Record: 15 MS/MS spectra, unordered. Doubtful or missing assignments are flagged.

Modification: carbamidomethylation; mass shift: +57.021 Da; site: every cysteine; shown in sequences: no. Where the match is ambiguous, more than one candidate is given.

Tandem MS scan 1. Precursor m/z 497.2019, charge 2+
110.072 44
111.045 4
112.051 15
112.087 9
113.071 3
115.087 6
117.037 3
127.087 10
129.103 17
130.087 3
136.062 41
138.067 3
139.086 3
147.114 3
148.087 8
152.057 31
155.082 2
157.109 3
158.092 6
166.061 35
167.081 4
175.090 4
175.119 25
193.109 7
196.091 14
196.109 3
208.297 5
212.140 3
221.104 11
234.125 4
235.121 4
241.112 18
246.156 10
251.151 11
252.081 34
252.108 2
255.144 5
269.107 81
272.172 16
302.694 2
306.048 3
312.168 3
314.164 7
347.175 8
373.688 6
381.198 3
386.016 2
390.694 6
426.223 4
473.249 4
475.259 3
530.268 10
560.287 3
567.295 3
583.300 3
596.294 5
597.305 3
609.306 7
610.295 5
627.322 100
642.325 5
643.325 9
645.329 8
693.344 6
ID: MHPGT(+79.97)GSAR
Assignment confidence: more likely than not, 75%
Competing matches: MHPGTGS(+79.97)AR, less likely, 25%
The site of the modification is ambiguous.
Assignments for the first candidate: y1+ +R = 175.119 | y2+ +A = 246.156 | b2+ +MH = 269.107 | y1-H2O+ = 157.109 | y1-NH3+ = 158.092 | y5-H3PO4+ = 473.249 | y6-H3PO4+ = 530.268 | y7-H3PO4+ = 627.322 | y7-H3PO4++ = 314.164 | a2+ = 241.112 | internal-PG-CO = 127.087 | internal-PG = 155.082 | internal-HP = 235.121 | Imm-H = 110.072 | Imm-R-NH3 = 112.087

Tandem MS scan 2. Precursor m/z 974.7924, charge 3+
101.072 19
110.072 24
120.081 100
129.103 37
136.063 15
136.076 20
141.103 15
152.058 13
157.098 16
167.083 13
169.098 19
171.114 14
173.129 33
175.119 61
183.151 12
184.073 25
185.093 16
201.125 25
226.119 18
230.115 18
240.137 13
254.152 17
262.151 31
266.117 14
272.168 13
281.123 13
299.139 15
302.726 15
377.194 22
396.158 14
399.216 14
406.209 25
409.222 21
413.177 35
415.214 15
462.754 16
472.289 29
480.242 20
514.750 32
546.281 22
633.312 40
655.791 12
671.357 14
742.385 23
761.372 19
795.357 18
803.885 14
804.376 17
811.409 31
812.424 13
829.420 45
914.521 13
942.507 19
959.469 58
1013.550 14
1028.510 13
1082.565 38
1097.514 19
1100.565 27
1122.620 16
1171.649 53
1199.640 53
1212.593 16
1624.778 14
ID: unassigned

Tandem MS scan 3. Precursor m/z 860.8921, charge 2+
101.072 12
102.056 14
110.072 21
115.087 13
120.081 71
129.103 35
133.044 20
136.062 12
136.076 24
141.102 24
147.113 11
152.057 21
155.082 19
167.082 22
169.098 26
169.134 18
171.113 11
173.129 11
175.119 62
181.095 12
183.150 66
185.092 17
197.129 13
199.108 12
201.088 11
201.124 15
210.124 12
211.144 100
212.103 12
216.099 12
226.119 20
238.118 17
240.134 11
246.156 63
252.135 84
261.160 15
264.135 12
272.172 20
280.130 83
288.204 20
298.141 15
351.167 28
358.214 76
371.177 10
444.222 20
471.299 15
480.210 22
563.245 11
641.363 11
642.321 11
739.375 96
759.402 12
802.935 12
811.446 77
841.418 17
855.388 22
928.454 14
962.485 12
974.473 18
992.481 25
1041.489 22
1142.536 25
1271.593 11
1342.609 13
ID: PLFLCPSS(+79.97)PPPSDAR
Assignment confidence: more likely than not, 80%
Competing matches: PLFLCPS(+79.97)SPPPSDAR, less likely, 20%
The site of the modification is ambiguous.
Assignments for the first candidate: y1+ +R = 175.119 | y2+ +A = 246.156 | y6+ = 642.321 | y7+ +P = 739.375 | b2+ +PL = 211.144 | b3+ +F = 358.214 | b4+ +L = 471.299 | y10-H3PO4+ = 992.481 | a2+ = 183.150 | internal-LCP = 371.177 | Imm-F = 120.081 | Imm-C(cam) = 133.044

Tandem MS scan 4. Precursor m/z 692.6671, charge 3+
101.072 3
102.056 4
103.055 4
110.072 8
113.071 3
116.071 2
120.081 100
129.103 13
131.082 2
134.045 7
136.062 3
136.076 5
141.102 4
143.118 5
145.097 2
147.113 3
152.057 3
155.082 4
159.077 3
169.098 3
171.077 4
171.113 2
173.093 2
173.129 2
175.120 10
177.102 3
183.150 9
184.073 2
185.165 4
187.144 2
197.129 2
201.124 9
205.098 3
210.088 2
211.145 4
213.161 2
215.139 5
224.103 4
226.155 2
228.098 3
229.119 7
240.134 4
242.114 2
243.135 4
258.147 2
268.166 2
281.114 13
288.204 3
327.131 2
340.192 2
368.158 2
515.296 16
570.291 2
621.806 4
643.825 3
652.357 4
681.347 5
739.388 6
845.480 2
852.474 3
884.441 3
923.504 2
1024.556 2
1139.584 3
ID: no reliable match

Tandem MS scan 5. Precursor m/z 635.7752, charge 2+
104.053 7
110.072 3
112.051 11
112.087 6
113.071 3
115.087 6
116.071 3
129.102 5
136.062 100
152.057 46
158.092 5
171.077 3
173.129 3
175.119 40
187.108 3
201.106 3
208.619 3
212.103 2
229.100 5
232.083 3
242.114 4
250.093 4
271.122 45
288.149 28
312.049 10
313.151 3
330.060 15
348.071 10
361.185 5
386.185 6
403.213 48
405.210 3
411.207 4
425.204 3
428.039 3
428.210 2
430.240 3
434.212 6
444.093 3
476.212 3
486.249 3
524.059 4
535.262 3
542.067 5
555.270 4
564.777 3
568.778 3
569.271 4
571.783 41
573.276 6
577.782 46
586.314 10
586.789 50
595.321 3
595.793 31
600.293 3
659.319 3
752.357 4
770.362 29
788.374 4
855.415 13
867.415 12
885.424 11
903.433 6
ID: MRPGGTST(+79.97)PMR
Assignment confidence: highly likely, 85%
Competing matches: MRPGGTS(+79.97)TPMR, less likely, 10%
The site of the modification is ambiguous.
Mass error: -0.1 ppm; Stretches of unproven order: M1-R2, P3-T6, S7-T8, P9-M10
Assignments for the first candidate: y1+ +R = 175.119 | y3+ +PM = 403.213 | b2+ +MR = 288.149 | b6+ = 600.293 | y1-NH3+ = 158.092 | y3-NH3+ = 386.185 | y4-H3PO4+ = 486.249 | y5-H3PO4+ = 573.276 | y8-H3PO4+ = 788.374 | y9-H3PO4+ = 885.424 | b2-NH3+ = 271.122 | b4-NH3+ = 425.204 | b8-H3PO4+ = 770.362 | b9-H3PO4+ = 867.415 | b9-H3PO4++ = 434.212 | precursor-H3PO4++ = 586.789 | internal-PGG = 212.103 | internal-PGGT = 313.151 | Imm-M = 104.053 | Imm-R-NH3 = 112.087

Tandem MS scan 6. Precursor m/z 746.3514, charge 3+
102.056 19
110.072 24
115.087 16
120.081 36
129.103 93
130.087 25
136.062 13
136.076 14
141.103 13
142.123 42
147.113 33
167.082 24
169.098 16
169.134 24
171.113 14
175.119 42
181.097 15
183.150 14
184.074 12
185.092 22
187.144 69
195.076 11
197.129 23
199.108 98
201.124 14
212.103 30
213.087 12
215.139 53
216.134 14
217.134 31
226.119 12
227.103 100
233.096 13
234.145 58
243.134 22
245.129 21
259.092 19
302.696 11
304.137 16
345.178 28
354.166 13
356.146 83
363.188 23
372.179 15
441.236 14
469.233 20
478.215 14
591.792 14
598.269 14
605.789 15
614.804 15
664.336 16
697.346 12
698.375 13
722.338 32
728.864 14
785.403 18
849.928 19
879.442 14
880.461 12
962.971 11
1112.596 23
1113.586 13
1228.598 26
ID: ITPEEIEVPRSPS(+79.97)PFDESK
Assignment confidence: more likely than not, 70%
Competing matches: ITPEEIEVPRS(+79.97)PSPFDESK, less likely, 30%
The site of the modification is ambiguous.
Assignments for the first candidate: y1+ +K = 147.113 | y2+ +S = 234.145 | y3+ +E = 363.188 | y4+ +D = 478.215 | y6+ +PF = 722.338 | b2+ +IT = 215.139 | b4+ +PE = 441.236 | y1-H2O+ = 129.103 | y1-NH3+ = 130.087 | y2-H2O+ = 216.134 | y3-H2O+ = 345.178 | y5-H2O++ = 304.137 | y11-H3PO4+ = 1228.598 | y11-H3PO4++ = 614.804 | y12-H3PO4++ = 664.336 | y13-H3PO4++ = 728.864 | y14-H3PO4++ = 785.403 | y15-H3PO4++ = 849.928 | y17-H3PO4++ = 962.971 | b2-H2O+ = 197.129 | a2+ = 187.144 | internal-EEI-H2O = 354.166 | internal-PEE = 356.146 | internal-EEI = 372.179 | internal-PEEI = 469.233 | internal-PEEIE = 598.269 | internal-PEEIEV = 697.346 | Imm-E = 102.056 | Imm-F = 120.081

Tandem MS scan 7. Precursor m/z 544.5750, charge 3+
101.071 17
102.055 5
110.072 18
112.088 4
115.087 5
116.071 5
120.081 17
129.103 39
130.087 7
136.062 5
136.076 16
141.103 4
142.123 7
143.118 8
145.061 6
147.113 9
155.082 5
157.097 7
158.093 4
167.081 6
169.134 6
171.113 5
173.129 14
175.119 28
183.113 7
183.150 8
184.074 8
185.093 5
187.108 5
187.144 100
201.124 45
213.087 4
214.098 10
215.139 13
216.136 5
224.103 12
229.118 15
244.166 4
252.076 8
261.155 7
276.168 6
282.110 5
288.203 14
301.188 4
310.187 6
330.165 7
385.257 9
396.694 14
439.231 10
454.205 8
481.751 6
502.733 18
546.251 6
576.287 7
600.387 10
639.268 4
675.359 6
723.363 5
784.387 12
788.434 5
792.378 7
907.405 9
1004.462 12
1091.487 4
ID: TIDISPDS(+79.97)FHYTR
Assignment confidence: almost certain, 99%
Competing matches: none close
Mass error: +0.2 ppm; Stretches of unproven order: T1-I2, I4-S8
Assignments: y1+ +R = 175.119 | y2+ +T = 276.168 | y3+ +Y = 439.231 | y4+ +H = 576.287 | y5+ +F = 723.363 | b2+ +TI = 215.139 | b3+ +D = 330.165 | y1-NH3+ = 158.093 | y6-H3PO4+ = 792.378 | y6-H3PO4++ = 396.694 | y7-H3PO4+ = 907.405 | y7-H3PO4++ = 454.205 | y8-H3PO4+ = 1004.462 | y8-H3PO4++ = 502.733 | y9-H3PO4+ = 1091.487 | y9-H3PO4++ = 546.251 | a2+ = 187.144 | internal-SP-CO = 157.097 | internal-SP-H2O = 167.081 | internal-IS-CO = 173.129 | internal-IS-H2O = 183.113 | internal-SP = 185.093 | internal-IS = 201.124 | internal-PD = 213.087 | internal-ID = 229.118 | Imm-H = 110.072 | Imm-R-NH3 = 112.088 | Imm-F = 120.081 | Imm-Y = 136.076

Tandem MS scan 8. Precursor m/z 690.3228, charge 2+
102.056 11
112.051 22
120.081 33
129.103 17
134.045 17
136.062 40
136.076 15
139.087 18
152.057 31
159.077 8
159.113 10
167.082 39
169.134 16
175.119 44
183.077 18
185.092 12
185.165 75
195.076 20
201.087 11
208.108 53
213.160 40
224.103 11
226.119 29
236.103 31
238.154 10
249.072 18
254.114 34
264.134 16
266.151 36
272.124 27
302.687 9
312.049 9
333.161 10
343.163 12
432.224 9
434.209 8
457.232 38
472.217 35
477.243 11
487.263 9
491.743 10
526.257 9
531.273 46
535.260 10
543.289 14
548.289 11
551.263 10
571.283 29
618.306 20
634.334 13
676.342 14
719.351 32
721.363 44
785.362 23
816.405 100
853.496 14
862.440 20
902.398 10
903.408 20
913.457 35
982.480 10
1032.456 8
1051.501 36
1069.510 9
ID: VLSS(+79.97)PPTSPGAMR
Assignment confidence: highly likely, 95%
Competing matches: none close
Mass error: -0.4 ppm; Stretches of unproven order: V1-L2, S3-S4, P9-M12
Assignments: y1+ +R = 175.119 | y5+ = 531.273 | y6+ +S = 618.306 | y7+ +T = 719.351 | y8+ +P = 816.405 | y9+ +P = 913.457 | y9++ = 457.232 | b2+ +VL = 213.160 | y10-H3PO4+ = 982.480 | y10-H3PO4++ = 491.743 | y11-H3PO4+ = 1069.510 | y11-H3PO4++ = 535.260 | a2+ = 185.165 | internal-PGA = 226.119 | internal-TSPG = 343.163

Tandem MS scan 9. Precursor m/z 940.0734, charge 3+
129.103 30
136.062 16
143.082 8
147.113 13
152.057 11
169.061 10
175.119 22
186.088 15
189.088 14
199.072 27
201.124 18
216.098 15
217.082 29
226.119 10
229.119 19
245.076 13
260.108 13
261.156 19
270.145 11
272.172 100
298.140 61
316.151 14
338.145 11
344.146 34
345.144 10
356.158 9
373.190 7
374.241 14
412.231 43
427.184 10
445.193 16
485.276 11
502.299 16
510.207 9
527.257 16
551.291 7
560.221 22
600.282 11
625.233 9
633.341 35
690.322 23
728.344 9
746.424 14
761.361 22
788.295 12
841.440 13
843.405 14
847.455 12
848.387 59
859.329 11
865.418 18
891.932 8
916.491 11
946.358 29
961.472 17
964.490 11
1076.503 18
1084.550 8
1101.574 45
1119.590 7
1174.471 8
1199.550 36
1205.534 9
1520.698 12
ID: S(+79.97)SDGRKVSFRDTVEDISAYDAS(+79.97)PR
Assignment confidence: more likely than not, 70%
Competing matches: SS(+79.97)DGRKVSFRDTVEDISAYDAS(+79.97)PR, less likely, 15%; SSDGRKVSFRDT(+79.97)VEDISAYDAS(+79.97)PR, less likely, 5%; SSDGRKVS(+79.97)FRDTVEDISAYDAS(+79.97)PR, less likely, 5%
The site of the modification is ambiguous.
Assignments for the first candidate: y1+ +R = 175.119 | y2+ +P = 272.172 | y4+ +AS(+79.97) = 510.207 | y5+ +D = 625.233 | y6+ +Y = 788.295 | y7+ +A = 859.329 | y8+ +S = 946.358 | y10+ +DI = 1174.471 | y4-H3PO4+ = 412.231 | y5-H3PO4+ = 527.257 | y6-H3PO4+ = 690.322 | y7-H3PO4+ = 761.361 | y8-H3PO4+ = 848.387 | y9-H3PO4+ = 961.472 | y10-H3PO4+ = 1076.503 | y11-H3PO4+ = 1205.534 | y14-H3PO4+ = 1520.698 | internal-DTV-H2O = 298.140 | internal-DTV = 316.151 | internal-VED = 344.146 | internal-DTVE = 445.193 | internal-VED 13C = 345.144

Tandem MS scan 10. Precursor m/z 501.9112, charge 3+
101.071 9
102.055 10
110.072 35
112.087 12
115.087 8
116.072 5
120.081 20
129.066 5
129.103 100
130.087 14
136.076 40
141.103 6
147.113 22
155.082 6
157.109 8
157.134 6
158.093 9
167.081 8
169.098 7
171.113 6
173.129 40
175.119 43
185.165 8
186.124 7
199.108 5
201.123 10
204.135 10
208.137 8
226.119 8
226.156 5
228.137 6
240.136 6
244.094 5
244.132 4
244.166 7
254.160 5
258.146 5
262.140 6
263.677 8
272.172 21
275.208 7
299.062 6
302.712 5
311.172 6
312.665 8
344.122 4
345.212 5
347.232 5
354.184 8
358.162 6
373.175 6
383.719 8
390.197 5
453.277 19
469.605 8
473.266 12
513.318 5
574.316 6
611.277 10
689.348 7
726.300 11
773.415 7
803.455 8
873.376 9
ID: RKST(+79.97)VYDALQDK
Assignment confidence: less likely, 35%
Competing matches: RKS(+79.97)TVYDALQDK, less likely, 35%; RKSTVY(+79.97)DALQDK, less likely, 30%
The site of the modification is ambiguous.
Assignments for the first candidate: y1+ +K = 147.113 | y2+ +D = 262.140 | y3+ +Q = 390.197 | y5+ +AL = 574.316 | y6+ +D = 689.348 | y1-H2O+ = 129.103 | y1-NH3+ = 130.087 | y2-H2O+ = 244.132 | y3-NH3+ = 373.175 | b4-H3PO4++ = 228.137 | Imm-Q = 101.071 | Imm-R-NH3 = 112.087 | Imm-Y = 136.076

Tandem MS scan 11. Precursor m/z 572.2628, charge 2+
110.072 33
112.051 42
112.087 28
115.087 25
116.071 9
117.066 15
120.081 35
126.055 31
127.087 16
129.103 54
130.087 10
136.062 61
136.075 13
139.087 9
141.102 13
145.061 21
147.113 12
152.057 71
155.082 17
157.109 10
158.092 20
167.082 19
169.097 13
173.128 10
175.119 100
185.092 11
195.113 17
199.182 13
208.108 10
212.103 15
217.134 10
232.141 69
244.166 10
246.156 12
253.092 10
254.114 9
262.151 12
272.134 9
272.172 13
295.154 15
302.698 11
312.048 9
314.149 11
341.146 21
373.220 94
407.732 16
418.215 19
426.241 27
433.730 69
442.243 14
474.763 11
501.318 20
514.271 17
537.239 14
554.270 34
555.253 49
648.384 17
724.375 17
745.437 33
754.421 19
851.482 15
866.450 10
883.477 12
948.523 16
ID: GSSS(+79.97)PFKPTR
Assignment confidence: highly likely, 95%
Competing matches: none close
Mass error: -1.0 ppm; Stretches of unproven order: G1-S2, S3-S4, P8-T9
Assignments: y1+ +R = 175.119 | y3+ +PT = 373.220 | y4+ +K = 501.318 | y5+ +F = 648.384 | y6+ +P = 745.437 | b2+ +GS = 145.061 | y1-H2O+ = 157.109 | y1-NH3+ = 158.092 | y7-H3PO4++ = 407.732 | a2+ = 117.066 | Imm-R-NH3 = 112.087 | Imm-F = 120.081

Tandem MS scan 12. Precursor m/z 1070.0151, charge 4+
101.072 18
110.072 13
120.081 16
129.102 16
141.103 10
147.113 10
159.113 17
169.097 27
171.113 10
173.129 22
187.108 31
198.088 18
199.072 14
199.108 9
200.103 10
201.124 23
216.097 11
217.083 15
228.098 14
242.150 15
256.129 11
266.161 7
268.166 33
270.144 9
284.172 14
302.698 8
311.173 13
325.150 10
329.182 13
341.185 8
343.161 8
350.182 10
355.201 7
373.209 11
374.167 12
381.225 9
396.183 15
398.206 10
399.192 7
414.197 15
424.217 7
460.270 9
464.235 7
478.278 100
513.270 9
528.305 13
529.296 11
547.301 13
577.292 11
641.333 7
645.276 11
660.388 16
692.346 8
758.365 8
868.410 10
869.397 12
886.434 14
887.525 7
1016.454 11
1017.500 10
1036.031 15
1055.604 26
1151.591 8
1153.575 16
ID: unknown

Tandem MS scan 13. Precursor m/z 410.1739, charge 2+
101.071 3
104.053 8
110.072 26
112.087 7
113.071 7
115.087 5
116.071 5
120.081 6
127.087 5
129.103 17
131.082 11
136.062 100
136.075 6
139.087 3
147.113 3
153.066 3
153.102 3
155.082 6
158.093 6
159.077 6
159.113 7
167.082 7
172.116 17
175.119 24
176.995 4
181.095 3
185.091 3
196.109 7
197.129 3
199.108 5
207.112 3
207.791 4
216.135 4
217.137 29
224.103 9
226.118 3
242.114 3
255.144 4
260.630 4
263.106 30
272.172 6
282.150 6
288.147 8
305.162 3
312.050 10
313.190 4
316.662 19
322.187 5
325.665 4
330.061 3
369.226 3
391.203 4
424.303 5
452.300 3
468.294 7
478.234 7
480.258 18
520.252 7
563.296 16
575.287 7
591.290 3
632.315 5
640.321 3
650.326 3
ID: AST(+79.97)ASFR
Assignment confidence: highly likely, 95%
Competing matches: none close
Mass error: +1.1 ppm; Stretches of unproven order: A1-S2, A4-S5
Assignments: y1+ +R = 175.119 | y2+ +F = 322.187 | y4+ +AS = 480.258 | b2+ +AS = 159.077 | y1-NH3+ = 158.093 | y2-NH3+ = 305.162 | y3-H2O+ = 391.203 | y5-H3PO4+ = 563.296 | y5-H3PO4++ = 282.150 | y6-H3PO4+ = 650.326 | y6-H3PO4++ = 325.665 | b3-H3PO4+ = 242.114 | a2+ = 131.082 | Imm-R-NH3 = 112.087 | Imm-F = 120.081

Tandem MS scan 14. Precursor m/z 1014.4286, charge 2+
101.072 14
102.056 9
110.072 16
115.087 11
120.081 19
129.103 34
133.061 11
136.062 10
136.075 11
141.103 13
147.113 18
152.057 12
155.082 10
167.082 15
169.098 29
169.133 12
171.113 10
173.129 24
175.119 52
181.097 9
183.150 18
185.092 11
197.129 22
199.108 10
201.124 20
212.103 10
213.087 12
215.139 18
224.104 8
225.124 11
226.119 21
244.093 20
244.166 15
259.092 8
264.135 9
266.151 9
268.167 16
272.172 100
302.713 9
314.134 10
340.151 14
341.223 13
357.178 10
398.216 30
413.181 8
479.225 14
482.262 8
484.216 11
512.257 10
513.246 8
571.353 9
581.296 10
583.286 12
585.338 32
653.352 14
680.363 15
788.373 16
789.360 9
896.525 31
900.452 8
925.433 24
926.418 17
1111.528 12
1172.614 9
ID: not identified

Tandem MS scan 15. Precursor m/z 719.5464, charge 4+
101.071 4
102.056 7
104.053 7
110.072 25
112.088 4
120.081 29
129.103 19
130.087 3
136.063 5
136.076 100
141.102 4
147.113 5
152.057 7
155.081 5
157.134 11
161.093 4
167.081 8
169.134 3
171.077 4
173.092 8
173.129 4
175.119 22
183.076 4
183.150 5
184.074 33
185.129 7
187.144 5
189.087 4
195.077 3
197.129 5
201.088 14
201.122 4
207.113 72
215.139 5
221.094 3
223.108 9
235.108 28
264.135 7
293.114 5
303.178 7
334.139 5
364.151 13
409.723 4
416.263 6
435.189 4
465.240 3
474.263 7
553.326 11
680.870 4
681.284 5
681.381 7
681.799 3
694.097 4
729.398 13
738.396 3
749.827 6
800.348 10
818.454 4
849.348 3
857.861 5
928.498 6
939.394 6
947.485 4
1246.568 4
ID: no confident match

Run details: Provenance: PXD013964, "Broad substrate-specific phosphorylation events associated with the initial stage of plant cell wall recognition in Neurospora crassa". Biological source: Neurospora crassa. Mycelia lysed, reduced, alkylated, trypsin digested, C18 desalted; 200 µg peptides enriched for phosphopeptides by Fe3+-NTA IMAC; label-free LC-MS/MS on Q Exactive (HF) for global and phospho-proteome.